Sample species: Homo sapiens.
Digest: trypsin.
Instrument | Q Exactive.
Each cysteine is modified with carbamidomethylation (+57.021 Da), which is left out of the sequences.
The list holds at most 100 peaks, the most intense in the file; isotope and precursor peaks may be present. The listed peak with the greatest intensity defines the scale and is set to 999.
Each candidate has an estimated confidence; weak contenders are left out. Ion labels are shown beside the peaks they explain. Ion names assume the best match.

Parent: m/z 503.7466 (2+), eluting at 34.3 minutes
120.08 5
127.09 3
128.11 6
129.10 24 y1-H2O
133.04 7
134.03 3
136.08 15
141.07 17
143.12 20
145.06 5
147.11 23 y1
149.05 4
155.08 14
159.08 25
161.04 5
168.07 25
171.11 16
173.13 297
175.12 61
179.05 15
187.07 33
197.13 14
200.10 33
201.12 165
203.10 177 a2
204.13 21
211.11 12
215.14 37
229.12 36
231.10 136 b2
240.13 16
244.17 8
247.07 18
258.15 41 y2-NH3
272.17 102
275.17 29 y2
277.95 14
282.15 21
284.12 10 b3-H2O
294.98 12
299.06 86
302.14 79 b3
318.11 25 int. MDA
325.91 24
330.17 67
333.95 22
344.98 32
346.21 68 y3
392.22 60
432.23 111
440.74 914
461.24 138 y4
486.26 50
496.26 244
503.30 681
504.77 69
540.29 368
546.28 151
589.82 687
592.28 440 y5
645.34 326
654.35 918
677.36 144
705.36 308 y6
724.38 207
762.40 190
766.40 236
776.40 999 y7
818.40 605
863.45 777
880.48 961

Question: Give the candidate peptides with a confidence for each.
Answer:
1) TEALMDAQK: 99%

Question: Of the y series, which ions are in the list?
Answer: y1, y2, y3, y4, y5, y6 and y7.